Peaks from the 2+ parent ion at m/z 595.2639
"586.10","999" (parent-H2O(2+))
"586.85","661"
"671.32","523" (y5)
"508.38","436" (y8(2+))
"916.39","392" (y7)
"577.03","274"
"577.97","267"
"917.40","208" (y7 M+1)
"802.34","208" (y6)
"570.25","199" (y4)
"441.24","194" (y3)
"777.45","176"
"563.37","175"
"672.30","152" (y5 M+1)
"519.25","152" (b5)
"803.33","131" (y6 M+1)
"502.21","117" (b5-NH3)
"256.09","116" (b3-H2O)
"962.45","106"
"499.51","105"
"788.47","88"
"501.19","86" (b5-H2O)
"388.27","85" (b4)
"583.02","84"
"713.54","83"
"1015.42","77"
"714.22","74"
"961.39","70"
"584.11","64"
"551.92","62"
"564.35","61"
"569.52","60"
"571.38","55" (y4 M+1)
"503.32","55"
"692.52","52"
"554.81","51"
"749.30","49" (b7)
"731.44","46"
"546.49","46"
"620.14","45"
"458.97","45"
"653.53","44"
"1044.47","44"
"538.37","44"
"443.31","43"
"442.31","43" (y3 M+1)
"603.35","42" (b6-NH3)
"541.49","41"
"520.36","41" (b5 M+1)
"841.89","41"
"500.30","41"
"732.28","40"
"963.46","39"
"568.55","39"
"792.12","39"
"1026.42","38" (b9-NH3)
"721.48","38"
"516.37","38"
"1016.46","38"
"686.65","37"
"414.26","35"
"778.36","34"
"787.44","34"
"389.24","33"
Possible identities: {"SSVNMTEFM[Oxidation]K": "99%"}
Mods: oxidation on M9
Monoisotopic mass: 1188.5155 Da
Precursor mass error: -1.9 ppm
Share of listed intensity explained: 54%
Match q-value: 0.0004
Precursor neutral mass: 1188.513 Da

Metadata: The sample derives from Magallana gigas. Recorded for this sample: material: gill mitochondria; extract: phosphoprotein-enriched mitochondrial proteins. The protease used was trypsin. The spectra were recorded with CID fragmentation. Fragment tolerance: 0.5 m/z.